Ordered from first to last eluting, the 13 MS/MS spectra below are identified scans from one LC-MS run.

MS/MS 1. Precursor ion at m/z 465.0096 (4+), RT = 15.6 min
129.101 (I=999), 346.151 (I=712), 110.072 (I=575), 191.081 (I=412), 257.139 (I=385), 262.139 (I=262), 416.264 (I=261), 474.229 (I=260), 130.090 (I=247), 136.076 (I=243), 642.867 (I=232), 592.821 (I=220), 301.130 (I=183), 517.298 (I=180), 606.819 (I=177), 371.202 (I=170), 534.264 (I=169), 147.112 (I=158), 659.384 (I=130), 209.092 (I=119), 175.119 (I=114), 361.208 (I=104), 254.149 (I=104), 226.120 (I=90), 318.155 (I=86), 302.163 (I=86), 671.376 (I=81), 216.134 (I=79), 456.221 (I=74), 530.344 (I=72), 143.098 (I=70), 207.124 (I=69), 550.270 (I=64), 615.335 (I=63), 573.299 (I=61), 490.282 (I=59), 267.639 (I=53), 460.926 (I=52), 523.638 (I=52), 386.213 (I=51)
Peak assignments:
- 147.112: y1 +K
- 262.139: y2 +D
- 361.208: y3 +V
- 517.298: y5 +GV
- 642.867: y12(2+)
- 474.229: b4
- 573.299: b5 +V
- 606.819: b11(2+)
- 129.101: y1-H2O
- 456.221: b4-H2O
Peptide matches: {"RETSVAVRPSEKGVVDK": 0.90}

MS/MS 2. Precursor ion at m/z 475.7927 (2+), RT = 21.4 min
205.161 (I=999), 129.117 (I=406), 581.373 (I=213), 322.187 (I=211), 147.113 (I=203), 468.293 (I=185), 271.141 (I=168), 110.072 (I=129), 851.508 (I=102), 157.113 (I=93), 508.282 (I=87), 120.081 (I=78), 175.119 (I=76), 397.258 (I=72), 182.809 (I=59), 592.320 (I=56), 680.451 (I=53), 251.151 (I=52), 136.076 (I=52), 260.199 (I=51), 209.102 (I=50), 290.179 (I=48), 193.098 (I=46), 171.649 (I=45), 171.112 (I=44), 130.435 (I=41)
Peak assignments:
- 147.113: y1 +K
- 260.199: y2 +I
- 397.258: y3 +H
- 468.293: y4 +A
- 581.373: y5 +I
- 680.451: y6 +V
- 851.508: y8 +GN
- 271.141: b3 +VGN
- 322.187: int(IAH)
- 110.072: H immonium
Peptide matches: {"VGNVIAHIK": 0.99}

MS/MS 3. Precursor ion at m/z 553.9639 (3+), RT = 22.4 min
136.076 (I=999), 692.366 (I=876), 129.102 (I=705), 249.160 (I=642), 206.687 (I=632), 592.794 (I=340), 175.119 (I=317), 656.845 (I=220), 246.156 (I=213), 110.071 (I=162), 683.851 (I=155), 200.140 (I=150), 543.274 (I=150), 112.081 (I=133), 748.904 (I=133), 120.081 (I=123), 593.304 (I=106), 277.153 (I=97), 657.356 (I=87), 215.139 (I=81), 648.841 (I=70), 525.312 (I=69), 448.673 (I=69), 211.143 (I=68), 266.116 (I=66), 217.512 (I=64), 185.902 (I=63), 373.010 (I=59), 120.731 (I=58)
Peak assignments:
- 175.119: y1 +R
- 543.274: y8(2+)
- 592.794: y9(2+) +V
- 656.845: y10(2+) +K
- 692.366: y11(2+) +A
- 748.904: y12(2+) +I
- 277.153: b2 +YI
- 683.851: y11-NH3(2+)
- 249.160: a2
- 110.071: H immonium
- 120.081: F immonium
- 136.076: Y immonium
Peptide matches: {"YIAKVFSYRHGYR": 0.99}

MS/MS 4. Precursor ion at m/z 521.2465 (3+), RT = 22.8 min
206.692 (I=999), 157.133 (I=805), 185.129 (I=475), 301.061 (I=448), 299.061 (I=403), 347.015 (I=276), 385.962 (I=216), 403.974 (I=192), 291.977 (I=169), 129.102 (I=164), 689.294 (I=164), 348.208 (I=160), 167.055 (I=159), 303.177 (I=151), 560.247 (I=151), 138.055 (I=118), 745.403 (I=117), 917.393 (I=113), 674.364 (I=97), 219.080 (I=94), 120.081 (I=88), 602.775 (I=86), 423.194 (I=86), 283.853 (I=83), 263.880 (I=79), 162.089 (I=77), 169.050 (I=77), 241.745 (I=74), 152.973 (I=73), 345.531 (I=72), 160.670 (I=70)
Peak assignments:
- 423.194: y3 +M[Oxidation]EK
- 560.247: y4 +H
- 689.294: y5 +E
- 917.393: y7 +EV
- 185.129: b2 +LA
- 129.102: y1-H2O
- 157.133: a2
Peptide matches: {"LALAM[Oxidation]EEVEHM[Oxidation]EK": 0.90}

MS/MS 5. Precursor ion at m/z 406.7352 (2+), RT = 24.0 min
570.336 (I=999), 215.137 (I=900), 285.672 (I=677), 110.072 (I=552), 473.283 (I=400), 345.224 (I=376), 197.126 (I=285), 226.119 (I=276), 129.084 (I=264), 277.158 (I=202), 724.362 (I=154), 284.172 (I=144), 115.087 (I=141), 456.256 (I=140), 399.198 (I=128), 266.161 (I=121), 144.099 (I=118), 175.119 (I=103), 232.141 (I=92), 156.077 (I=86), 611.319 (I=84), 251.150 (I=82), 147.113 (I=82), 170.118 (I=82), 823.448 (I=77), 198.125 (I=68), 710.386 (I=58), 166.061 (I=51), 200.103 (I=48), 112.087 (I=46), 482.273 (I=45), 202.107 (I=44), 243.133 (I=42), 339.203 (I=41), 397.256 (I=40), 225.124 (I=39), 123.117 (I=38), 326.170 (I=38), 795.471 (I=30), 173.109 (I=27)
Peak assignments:
- 175.119: y1 +R
- 232.141: y2 +G
- 345.224: y3 +L
- 473.283: y4 +Q
- 570.336: y5 +P
- 285.672: y5(2+)
- 243.133: b2 +EI
- 456.256: y4-NH3
- 277.158: y5-NH3(2+)
- 225.124: b2-H2O
- 215.137: a2
- 198.125: int(PQ-CO)
- 226.119: int(PQ)
- 339.203: int(IPQ)
- 112.087: R-NH3 immonium
Peptide matches: {"EIPQLGR": 0.99}

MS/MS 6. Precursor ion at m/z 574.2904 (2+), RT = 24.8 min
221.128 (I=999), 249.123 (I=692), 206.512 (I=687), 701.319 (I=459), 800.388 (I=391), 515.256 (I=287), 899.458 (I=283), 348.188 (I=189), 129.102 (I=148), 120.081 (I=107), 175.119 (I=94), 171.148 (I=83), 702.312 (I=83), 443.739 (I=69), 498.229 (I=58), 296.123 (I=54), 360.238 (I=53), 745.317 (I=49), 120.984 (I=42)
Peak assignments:
- 175.119: y1 +R
- 515.256: y4 +PNE
- 701.319: y6 +GE
- 800.388: y7 +V
- 899.458: y8 +V
- 249.123: b2 +TF
- 348.188: b3 +V
- 498.229: y4-NH3
- 221.128: a2
- 120.081: F immonium
Peptide matches: {"TFVVGEPNER": 0.99}

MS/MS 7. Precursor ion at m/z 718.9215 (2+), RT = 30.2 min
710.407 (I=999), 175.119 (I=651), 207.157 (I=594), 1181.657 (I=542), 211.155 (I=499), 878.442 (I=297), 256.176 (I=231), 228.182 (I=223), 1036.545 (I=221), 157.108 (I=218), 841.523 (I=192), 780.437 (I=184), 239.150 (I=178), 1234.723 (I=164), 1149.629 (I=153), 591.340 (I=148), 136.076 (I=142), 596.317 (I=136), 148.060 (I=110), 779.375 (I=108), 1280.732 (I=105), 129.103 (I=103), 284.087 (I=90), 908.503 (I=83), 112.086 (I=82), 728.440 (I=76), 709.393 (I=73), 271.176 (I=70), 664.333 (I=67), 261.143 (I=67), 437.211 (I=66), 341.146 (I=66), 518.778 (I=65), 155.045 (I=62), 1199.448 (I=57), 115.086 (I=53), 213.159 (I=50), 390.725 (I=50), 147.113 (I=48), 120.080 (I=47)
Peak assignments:
- 175.119: y1 +R
- 728.440: y6
- 841.523: y7 +L
- 1181.657: y10 +PNE
- 591.340: y10(2+)
- 1280.732: y11 +V
- 256.176: b2 +RV
- 596.317: b5 +PNE
- 709.393: b6 +L
- 780.437: b7 +A
- 390.725: b7(2+)
- 908.503: b8 +Q
- 1036.545: b9 +Q
- 518.778: b9(2+)
- 1149.629: b10 +I
- 157.108: y1-H2O
- 271.176: y2-NH3
- 239.150: b2-NH3
- 228.182: a2
- 710.407: prec-NH3(2+)
- 341.146: int(PNE)
- 112.086: R-NH3 immonium
Peptide matches: {"RVPNELAQQIIR": 0.99}

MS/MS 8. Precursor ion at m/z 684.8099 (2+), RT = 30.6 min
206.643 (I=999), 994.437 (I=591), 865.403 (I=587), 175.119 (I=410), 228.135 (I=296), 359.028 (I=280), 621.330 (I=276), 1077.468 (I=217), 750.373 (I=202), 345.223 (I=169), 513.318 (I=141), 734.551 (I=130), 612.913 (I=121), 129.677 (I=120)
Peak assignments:
- 175.119: y1 +R
- 345.223: y3 +GI
- 621.330: y5 +FE
- 750.373: y6 +E
- 865.403: y7 +D
- 994.437: y8 +E
- 228.135: b3 +GGI
Peptide matches: {"GGIM[Oxidation]EDEFEGIR": 0.99}

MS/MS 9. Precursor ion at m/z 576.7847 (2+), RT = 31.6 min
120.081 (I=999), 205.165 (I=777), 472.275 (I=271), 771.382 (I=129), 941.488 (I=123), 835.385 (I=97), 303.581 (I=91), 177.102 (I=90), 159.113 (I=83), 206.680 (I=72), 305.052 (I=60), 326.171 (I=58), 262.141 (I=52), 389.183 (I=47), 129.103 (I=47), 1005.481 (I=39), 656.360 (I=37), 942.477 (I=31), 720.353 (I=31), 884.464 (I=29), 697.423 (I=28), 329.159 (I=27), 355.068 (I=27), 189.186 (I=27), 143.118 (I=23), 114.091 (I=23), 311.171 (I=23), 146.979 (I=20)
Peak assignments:
- 262.141: y2 +DK
- 472.275: y4 +PL
- 720.353: y6 +TM[Oxidation]
- 835.385: y7 +D
- 1005.481: y9 +GL
- 129.103: y1-H2O
- 656.360: y6-CH4SO
- 771.382: y7-CH4SO
- 884.464: y8-CH4SO
- 941.488: y9-CH4SO
- 177.102: a2
- 326.171: int(PLD)
- 120.081: F immonium
Peptide matches: {"FGLDTM[Oxidation]PLDK": 0.99}

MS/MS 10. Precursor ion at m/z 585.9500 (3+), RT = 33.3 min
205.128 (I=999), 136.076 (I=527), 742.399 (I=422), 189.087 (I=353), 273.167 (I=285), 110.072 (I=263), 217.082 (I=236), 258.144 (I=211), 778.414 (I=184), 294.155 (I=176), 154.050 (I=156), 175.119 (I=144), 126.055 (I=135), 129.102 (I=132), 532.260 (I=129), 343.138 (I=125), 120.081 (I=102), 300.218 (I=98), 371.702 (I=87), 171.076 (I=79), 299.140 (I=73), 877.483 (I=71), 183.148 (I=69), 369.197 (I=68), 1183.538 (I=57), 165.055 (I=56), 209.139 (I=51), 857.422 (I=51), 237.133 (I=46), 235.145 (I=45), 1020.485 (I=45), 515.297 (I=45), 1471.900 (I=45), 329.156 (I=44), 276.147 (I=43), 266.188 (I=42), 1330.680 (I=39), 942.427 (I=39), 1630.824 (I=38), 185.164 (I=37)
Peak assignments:
- 175.119: y1 +R
- 369.197: y3 +HG
- 532.260: y4 +Y
- 742.399: y6 +PI
- 371.702: y6(2+)
- 857.422: y7 +D
- 1020.485: y8 +Y
- 1183.538: y9 +Y
- 217.082: b2 +SE
- 189.087: a2
- 258.144: int(SGI)
- 110.072: H immonium
- 136.076: Y immonium
Peptide matches: {"SESGIVYYDPIYHGR": 0.99}

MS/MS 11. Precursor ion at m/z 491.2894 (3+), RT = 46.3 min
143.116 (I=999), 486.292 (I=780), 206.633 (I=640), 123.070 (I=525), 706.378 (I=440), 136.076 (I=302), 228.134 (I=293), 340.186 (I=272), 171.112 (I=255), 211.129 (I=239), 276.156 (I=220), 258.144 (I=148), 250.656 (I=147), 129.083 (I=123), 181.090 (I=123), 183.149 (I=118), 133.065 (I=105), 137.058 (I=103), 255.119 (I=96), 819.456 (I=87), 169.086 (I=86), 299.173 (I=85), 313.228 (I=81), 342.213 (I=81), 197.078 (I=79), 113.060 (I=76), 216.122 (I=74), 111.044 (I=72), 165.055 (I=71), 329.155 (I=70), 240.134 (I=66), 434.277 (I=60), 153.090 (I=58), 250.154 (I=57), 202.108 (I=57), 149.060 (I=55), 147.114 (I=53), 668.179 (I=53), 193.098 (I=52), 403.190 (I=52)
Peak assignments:
- 147.114: y1 +K
- 276.156: y2 +E
- 486.292: y4 +PL
- 706.378: y6 +GY
- 819.456: y7 +I
- 171.112: b2 +GI
- 258.144: y2-H2O
- 143.116: a2
- 228.134: int(IGG)
- 299.173: int(GGLA)
- 340.186: int(PLE)
- 136.076: Y immonium
Peptide matches: {"GIIGGLAAIGYPLEK": 0.90}

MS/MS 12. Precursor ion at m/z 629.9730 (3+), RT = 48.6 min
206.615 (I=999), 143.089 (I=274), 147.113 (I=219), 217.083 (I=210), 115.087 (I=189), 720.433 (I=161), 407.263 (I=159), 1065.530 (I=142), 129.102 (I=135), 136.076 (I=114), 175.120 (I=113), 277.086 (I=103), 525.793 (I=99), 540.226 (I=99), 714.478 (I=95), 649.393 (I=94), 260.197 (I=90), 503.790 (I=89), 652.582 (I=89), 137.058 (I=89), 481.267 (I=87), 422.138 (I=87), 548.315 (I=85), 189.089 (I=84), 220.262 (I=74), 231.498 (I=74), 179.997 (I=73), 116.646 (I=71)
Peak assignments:
- 147.113: y1 +K
- 260.197: y2 +L
- 407.263: y3 +F
- 649.393: y5 +LE
- 720.433: y6 +A
- 1065.530: y9 +SEE
- 129.102: y1-H2O
- 115.087: a2
- 136.076: Y immonium
Peptide matches: {"AAQYM[Oxidation]EISEEALEFLK": 0.90}

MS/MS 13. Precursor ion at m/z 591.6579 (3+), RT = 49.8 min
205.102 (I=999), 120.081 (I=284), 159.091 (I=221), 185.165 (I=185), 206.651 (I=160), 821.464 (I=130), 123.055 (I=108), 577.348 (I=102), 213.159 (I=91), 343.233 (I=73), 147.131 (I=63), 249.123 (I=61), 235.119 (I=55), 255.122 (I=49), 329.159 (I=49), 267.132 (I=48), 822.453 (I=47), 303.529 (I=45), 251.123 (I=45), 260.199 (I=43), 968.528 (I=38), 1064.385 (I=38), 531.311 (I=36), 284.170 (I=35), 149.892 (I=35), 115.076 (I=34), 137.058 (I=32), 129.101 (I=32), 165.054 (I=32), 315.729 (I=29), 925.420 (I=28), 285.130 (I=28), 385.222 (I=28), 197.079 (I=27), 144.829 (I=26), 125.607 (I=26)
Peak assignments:
- 343.233: y3 +PVK
- 577.348: y5 +PH
- 821.464: y7 +PF
- 968.528: y8 +F
- 213.159: b2 +IV
- 129.101: y1-H2O
- 185.165: a2
- 120.081: F immonium
Peptide matches: {"IVMFGGSLFPFPHPVK": 0.90}

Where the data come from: The sample is from Pyrococcus furiosus. Sample conditions: material: His-tag affinity eluate from cell lysate; genotype: His-tagged rpoD (RNA polymerase subunit D); treatment: pulldown bait: His-tagged RNA polymerase; time: 12 hours growth; medium: half-strength SME with yeast extract, peptone, pyruvate; setting: 95 °C, anaerobic. Cleaved with trypsin. Note that the instrument was Q Exactive HF.